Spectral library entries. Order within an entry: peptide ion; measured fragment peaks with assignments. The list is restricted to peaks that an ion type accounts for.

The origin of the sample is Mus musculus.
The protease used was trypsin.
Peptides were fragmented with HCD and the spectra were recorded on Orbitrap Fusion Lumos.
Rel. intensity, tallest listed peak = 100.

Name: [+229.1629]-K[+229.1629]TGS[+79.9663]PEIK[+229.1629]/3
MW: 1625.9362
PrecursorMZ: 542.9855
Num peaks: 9
230.17 100 tag ion
294.22 10 b1++
373.25 23 b3++
376.28 57 y1
407.76 100 b4-H3PO4++
489.36 24 y2
510.33 77 precursor-H3PO4+++
520.81 15 b6-H3PO4++
715.45 56 y4
Confidence: almost certain

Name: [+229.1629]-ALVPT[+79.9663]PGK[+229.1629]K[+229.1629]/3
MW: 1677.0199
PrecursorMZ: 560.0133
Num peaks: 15
230.17 85 tag ion
273.21 15 a1
301.21 38 b1
376.28 48 y1
386.30 11 a2
414.29 72 b2
444.31 100 y4++
485.37 12 a3
485.83 9 y5-H3PO4++
513.36 80 b3
527.36 41 precursor-H3PO4+++
534.35 16 y6-H3PO4++
534.85 18 y6-H3PO4++ iso1
693.45 28 b5-H3PO4
887.61 11 y4
Confidence: almost certain

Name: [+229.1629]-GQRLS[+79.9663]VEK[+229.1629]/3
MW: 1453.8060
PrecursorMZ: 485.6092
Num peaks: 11
230.17 66 tag ion
286.18 18 b3++
376.28 21 y1
377.23 14 b5-H3PO4++
415.25 9 b2
452.95 100 precursor-H3PO4+++
487.31 7 y2-H2O
505.32 19 y2
554.33 15 b3-NH3
604.39 7 y3
673.41 9 y4-H3PO4
Confidence: almost certain

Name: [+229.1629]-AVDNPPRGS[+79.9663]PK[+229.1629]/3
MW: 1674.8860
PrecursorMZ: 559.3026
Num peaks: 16
230.17 53 tag ion
273.21 10 a1
301.21 13 b1
376.28 11 y1
400.28 9 b2
473.33 60 y2
475.29 11 y7-H3PO4++
490.28 12 b7++
515.30 79 b3
518.79 7 b8++
526.64 100 precursor-H3PO4+++
532.31 47 y8-H3PO4++
542.35 6 y3-H3PO4
553.30 58 precursor-H2O+++
599.37 7 y4-H3PO4
629.35 53 b4
Confidence: almost certain

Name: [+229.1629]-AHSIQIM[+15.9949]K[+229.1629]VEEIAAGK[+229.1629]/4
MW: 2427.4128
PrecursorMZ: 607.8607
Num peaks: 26
110.07 15 imm. H
219.64 22 b2++
230.17 81 tag ion
254.15 12 b3-H2O++
263.15 40 b3++
301.21 18 b1
310.69 11 b4-H2O++
319.70 14 b4++
376.28 31 y1
383.72 71 b5++
433.30 89 y2
438.27 44 b2
440.27 12 b6++
461.94 17 b8+++
504.33 100 y3
507.29 29 b3-H2O
525.30 64 b3
575.37 89 y4
610.39 15 a4
620.37 18 b4-H2O
638.38 52 b4
688.46 23 y5
701.93 15 y9++
766.44 33 b5
870.99 19 b11++
946.54 12 y7
Confidence: almost certain